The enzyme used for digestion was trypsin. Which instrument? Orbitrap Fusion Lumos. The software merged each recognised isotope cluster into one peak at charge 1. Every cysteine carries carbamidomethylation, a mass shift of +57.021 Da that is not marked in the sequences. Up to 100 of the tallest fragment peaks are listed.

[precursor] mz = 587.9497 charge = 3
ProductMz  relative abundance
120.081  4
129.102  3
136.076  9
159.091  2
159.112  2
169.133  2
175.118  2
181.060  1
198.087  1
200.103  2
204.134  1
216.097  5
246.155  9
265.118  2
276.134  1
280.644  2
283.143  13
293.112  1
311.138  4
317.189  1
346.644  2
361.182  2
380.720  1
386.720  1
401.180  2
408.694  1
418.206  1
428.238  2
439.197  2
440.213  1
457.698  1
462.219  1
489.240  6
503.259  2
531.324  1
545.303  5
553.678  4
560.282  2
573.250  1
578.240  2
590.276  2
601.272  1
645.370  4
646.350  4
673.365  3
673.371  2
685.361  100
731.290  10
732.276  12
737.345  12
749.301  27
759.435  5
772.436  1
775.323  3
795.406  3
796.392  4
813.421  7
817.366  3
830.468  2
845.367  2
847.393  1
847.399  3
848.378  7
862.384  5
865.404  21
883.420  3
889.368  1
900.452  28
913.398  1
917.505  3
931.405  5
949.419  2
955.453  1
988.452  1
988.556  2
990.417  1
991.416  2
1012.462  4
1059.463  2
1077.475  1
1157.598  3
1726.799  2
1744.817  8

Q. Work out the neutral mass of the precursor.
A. That works out to 1760.827 Da: (m/z − 1.00728) × 3.

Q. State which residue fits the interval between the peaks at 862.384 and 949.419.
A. The spacing of 87.035 matches serine (S), whose residue mass is 87.032.

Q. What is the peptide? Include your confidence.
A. QAAFCNGLSQPVQDAR
Probability: 0.99

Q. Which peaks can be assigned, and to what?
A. 120.08 (immonium F), 175.12 (y1+), 198.09 (int(SQ-H2O)), 200.10 (b2+), 216.10 (int(SQ)), 246.16 (y2+), 361.18 (y3+), 401.18 (b4-NH3+), 418.21 (b4+), 440.21 (int(PVQD)), 489.24 (y4+), 578.24 (b5+), 685.36 (y6+), 731.29 (b7-H2O+), 732.28 (b7-NH3+), 737.35 (y13-H2O++), 749.30 (b7+), 795.41 (y7-H2O+), 796.39 (y7-NH3+), 813.42 (y7+), 845.37 (b8-NH3+), 862.38 (b8+), 883.42 (y8-NH3+), 900.45 (y8+), 931.41 (b9-H2O+), 949.42 (b9+), 1059.46 (b10-H2O+), 1077.48 (b10+)

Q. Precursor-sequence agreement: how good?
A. By calculation the m/z is 587.9494, which means an error of +0.5 ppm.

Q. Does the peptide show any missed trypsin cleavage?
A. Missed cleavages: none.